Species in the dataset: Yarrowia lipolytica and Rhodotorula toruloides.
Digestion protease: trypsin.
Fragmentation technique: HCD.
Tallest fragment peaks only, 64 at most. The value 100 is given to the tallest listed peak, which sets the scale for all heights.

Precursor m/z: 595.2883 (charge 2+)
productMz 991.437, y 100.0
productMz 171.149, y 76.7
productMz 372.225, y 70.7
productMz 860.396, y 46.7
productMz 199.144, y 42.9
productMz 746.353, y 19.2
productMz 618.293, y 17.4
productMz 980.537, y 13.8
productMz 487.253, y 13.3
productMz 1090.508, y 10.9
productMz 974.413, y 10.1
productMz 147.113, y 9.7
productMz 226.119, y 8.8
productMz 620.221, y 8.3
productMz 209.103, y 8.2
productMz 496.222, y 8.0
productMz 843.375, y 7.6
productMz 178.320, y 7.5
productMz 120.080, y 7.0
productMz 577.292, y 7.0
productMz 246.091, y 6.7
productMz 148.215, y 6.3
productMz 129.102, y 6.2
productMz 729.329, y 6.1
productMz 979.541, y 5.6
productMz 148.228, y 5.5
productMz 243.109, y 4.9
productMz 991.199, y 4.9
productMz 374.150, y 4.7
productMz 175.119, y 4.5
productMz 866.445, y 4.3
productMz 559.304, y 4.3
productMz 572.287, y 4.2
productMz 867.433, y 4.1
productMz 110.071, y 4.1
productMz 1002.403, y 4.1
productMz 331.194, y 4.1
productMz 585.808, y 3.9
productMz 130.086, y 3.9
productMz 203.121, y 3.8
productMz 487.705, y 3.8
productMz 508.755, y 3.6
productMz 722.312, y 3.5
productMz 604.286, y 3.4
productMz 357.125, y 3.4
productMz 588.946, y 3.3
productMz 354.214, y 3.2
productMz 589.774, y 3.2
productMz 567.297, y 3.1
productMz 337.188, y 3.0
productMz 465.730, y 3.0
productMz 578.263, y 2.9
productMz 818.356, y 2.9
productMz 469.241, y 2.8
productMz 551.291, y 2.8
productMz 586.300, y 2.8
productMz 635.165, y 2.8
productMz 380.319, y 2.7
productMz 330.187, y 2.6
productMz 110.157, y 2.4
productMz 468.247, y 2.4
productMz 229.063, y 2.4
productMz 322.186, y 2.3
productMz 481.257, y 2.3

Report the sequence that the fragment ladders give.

The precursor is at m/z 595.2883, its charge is 2+, and its neutral mass is 1188.562 Da.

y-ion ladder, read starting at the C-terminus, from H2O plus a proton (19.018):
y1 147.113: +128.095 = K
y3 372.225: +225.112 = possibly P + Q
y4 487.253: +115.028 = D
y5 618.293: +131.040 = M
y6 746.353: +128.060 = Q
y7 860.396: +114.043 = N
y8 991.437: +131.041 = M
y9 1090.508: +99.071 = V
What is left from the last y ion to MH+: 99.06 = V

From the N-terminus, the b series, with one proton (1.007) as its origin:
b2 199.144: +198.137 = a mass that would fit V + V
b3 330.187: +131.043 = M
b5 572.287: +242.100 = possibly N + Q
b7 818.356: +246.069 = possibly D + M
What is left from the last b ion to MH+ less water: 353.20 = a stretch that the mass alone does not identify

What the steps support is VVMNQMD(225.112 Da)K; they leave the rest open.

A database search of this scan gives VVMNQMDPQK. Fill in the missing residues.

PQ accounts for the 225.112 gap (calc. 225.111).
Calculated mass 1188.563 Da; observed 1188.562 Da.

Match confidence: 0.99
Annotated peaks: y8+ at 991.44, a2+ at 171.15, y3+ at 372.23, y7+ at 860.40, b2+ at 199.14, y6+ at 746.35, y5+ at 618.29, y4+ at 487.25, y9+ at 1090.51, y8-NH3+ at 974.41, y1+ at 147.11, int. PQ at 226.12, y8++ at 496.22, y7-NH3+ at 843.38, int. MN at 246.09, y1-H2O+ at 129.10, y6-NH3+ at 729.33, int. NQ at 243.11, int. MNQ at 374.15, b5+ at 572.29, y1-NH3+ at 130.09, y8-NH3++ at 487.71, y3-H2O+ at 354.21, b7+ at 818.36, y4-H2O+ at 469.24, b3+ at 330.19